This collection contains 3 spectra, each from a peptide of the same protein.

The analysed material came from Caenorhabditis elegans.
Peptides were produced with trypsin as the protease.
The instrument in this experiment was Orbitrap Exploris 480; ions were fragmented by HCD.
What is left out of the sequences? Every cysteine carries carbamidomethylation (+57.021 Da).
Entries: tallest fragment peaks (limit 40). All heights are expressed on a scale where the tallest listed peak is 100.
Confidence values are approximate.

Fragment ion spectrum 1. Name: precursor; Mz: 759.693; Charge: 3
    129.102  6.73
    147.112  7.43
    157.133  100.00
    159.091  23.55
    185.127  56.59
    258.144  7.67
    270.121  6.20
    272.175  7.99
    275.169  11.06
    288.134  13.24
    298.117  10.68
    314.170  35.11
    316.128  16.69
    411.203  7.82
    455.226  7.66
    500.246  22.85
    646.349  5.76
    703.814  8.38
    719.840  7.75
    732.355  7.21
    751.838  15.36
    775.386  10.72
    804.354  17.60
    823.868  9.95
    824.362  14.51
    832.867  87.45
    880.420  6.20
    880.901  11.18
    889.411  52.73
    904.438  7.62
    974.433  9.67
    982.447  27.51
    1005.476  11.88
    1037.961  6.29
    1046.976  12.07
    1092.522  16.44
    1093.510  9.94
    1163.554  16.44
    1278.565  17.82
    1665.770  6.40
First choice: AIEWLGSNQDASTEENKEQK (prob. 99%)
Explained peaks:
- 157.133: a_2
- 832.867: y_15^2+
- 185.127: b_2
- 889.411: y_16^2+
- 314.170: b_3
- 982.447: y_17^2+
- 159.091: W immonium
- 500.246: b_4
- 1278.565: y_11
- 804.354: y_14^2+
- 316.128: internal-EW
- 1092.522: y_9
- 1163.554: y_10
- 751.838: y_13-H2O^2+
- 824.362: y_15-NH3^2+
- 288.134: internal-EW-CO
- 1046.976: y_18^2+
- 1005.476: y_8
- 880.901: y_16-NH3^2+
- 275.169: y_2
- 775.386: y_6
- 298.117: internal-EW-H2O
- 823.868: y_15-H2O^2+
- 703.814: y_12^2+
- 258.144: y_2-NH3
- 904.438: y_7
- 147.112: y_1
- 129.102: y_1-H2O
- 1037.961: y_18-H2O^2+
- 880.420: y_16-H2O^2+
- 646.349: y_5

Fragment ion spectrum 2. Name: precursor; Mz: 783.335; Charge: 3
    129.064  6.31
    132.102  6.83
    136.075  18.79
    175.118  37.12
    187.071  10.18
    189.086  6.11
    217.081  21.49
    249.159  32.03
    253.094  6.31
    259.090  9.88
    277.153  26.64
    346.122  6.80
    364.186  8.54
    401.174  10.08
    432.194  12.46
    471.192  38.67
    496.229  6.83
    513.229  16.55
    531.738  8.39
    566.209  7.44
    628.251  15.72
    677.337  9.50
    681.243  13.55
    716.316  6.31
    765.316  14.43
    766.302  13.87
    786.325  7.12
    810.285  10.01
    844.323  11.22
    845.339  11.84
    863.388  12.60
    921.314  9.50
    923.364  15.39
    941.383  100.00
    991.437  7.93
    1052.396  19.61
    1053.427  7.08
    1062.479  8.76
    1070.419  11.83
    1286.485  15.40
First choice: LYSAGGQGEQASEEPSEDHDEL (prob. 90%)
Explained peaks:
- 941.383: y_8
- 471.192: y_8^2+
- 249.159: a_2
- 277.153: b_2
- 217.081: internal-SE
- 1052.396: y_9-H2O
- 136.075: Y immonium
- 513.229: y_4
- 628.251: y_5
- 1286.485: y_11
- 923.364: y_8-H2O
- 681.243: internal-PSEDHD
- 863.388: b_9
- 1070.419: y_9
- 844.323: y_7
- 187.071: internal-GE
- 259.090: internal-EE
- 677.337: b_7
- 1062.479: b_11
- 364.186: b_3
- 991.437: b_10
- 132.102: y_1
- 346.122: internal-SEE
- 129.064: internal-AG
- 253.094: internal-DH
- 189.086: internal-SE-CO

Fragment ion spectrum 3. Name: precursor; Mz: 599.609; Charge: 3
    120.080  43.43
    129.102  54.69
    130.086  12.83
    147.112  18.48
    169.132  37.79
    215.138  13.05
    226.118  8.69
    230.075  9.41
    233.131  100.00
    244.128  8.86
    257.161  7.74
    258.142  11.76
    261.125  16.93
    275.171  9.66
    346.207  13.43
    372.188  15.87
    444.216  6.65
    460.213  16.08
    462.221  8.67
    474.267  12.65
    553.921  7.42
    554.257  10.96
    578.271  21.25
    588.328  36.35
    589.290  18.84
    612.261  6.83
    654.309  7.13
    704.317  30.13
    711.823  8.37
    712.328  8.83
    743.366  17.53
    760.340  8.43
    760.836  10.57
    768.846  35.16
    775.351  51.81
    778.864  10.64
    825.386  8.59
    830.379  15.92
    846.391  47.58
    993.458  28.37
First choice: M(ox)INDADKFAADDQAQK (prob. 99%)
Explained peaks:
- 233.131: a_2
- 129.102: y_1-H2O
- 775.351: y_7
- 846.391: y_8
- 120.080: F immonium
- 768.846: y_14^2+
- 704.317: y_6
- 993.458: y_9
- 578.271: p-CH4SO^3+
- 589.290: y_5
- 147.112: y_1
- 261.125: b_2
- 346.207: y_3
- 130.086: y_1-NH3
- 474.267: y_4
- 258.142: y_2-NH3
- 760.836: y_14-NH3^2+ M+1
- 275.171: y_2
- 230.075: internal-ND
- 244.128: internal-DK
- 712.328: y_13^2+ M+1
- 825.386: y_15^2+
- 760.340: y_14-NH3^2+
- 711.823: y_13^2+
- 257.161: y_2-H2O
- 654.309: y_12^2+
- 612.261: b_6-CH4SO

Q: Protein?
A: Endoplasmic reticulum chaperone BiP homolog (hsp-4, P20163).

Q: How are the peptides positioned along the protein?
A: MINDADKFAADDQAQK (543-558), AIEWLGSNQDASTEENKEQK (603-622), LYSAGGQGEQASEEPSEDHDEL (636-657).

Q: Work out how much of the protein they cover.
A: 9% coverage, from 58 of 657 residues.